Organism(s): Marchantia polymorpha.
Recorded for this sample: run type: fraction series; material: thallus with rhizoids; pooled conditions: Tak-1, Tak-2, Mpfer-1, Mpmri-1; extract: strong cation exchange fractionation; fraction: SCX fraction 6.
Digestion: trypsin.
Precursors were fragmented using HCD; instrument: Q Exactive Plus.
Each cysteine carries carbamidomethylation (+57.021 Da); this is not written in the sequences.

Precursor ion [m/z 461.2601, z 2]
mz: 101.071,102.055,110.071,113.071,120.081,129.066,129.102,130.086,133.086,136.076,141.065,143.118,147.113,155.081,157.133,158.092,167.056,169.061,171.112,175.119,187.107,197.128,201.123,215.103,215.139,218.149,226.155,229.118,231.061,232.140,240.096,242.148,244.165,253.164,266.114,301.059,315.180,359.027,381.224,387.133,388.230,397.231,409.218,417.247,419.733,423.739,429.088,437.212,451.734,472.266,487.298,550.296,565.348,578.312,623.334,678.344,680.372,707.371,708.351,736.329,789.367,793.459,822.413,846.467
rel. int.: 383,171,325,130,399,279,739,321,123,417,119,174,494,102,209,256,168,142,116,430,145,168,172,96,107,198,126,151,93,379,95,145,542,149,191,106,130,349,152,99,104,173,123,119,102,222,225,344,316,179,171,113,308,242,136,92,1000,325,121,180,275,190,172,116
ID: GAIDALHPK (0.99)
Elemental formula: C41H68N12O12
Theoretical neutral mass: 920.5080 Da
Explained intensity: 39%
Backbone bonds with an ion: 6 of 8
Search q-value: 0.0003
Order taken from the database: G1-A2, A5-L6
Peak labels:
a2: 101.071
Imm-H: 110.071
b2: 129.066
y1-H2O: 129.102
y1-NH3: 130.086
y1: 147.113
y2-H2O: 226.155
b3: 242.148
y2: 244.165
y3: 381.224
y7-H2O²⁺: 388.230
y7²⁺: 397.231
int. DALH: 437.212
y5: 565.348
y6: 680.372
y7: 793.459